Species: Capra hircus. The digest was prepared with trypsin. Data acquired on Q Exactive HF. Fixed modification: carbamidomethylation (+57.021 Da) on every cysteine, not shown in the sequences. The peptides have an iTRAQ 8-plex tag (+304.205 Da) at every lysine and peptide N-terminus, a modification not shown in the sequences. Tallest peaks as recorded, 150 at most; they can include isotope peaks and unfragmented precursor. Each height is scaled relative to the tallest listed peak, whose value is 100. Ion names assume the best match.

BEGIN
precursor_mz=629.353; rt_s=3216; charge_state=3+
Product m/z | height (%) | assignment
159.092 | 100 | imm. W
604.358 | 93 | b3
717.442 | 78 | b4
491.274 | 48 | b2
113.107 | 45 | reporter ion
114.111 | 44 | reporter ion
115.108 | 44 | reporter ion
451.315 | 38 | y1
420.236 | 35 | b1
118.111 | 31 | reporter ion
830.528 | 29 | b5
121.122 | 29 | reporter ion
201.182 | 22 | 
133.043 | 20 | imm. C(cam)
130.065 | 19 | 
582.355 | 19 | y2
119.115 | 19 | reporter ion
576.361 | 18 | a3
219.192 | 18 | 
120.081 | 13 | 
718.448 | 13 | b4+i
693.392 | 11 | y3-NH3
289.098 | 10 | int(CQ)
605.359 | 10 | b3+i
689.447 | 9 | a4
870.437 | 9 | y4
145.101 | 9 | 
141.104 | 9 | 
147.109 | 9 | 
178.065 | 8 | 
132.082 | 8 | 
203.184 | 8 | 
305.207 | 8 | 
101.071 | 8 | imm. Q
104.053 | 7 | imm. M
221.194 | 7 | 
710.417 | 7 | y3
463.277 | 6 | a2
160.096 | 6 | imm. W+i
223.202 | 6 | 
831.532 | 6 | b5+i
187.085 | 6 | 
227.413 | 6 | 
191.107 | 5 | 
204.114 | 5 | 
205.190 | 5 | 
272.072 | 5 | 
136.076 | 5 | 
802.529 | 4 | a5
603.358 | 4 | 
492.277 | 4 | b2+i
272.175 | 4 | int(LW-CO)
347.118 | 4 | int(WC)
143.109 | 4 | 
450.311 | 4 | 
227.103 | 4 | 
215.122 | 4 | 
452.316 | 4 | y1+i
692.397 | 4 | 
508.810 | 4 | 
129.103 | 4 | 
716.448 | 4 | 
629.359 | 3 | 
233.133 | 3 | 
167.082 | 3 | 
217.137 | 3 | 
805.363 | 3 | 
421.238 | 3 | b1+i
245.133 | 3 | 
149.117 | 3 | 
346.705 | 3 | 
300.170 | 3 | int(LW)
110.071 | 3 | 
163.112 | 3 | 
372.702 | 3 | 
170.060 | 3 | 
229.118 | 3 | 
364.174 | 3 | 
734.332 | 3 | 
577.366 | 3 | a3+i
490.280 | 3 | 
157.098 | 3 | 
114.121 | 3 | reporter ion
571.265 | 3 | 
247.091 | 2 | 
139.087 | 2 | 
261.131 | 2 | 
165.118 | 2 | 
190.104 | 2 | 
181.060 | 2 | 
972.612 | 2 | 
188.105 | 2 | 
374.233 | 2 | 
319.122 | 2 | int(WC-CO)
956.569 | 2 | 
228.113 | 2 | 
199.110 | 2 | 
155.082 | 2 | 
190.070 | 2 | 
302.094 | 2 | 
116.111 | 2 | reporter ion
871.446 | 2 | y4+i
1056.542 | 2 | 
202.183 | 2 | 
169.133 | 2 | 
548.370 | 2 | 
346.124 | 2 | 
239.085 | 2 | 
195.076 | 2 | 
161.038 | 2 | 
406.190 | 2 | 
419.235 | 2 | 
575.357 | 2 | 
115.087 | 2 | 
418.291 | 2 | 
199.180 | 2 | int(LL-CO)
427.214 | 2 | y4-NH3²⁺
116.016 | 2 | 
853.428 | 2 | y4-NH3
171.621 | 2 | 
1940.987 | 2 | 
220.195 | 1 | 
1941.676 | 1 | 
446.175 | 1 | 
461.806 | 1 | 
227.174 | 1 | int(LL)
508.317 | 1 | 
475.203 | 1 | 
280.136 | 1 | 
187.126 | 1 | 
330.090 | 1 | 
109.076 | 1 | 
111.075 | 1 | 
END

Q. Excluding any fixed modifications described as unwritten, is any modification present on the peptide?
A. The answer is no.

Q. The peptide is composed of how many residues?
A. Its length is 10 residues.

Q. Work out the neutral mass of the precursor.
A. The value is 1885.037 Da, the product of (m/z − 1.00728) and 3.

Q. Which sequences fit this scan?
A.
* DALLLWCQMK: confident, 99%

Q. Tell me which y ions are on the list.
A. y1, y2, y3 and y4.

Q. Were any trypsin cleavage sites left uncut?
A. Count: 0.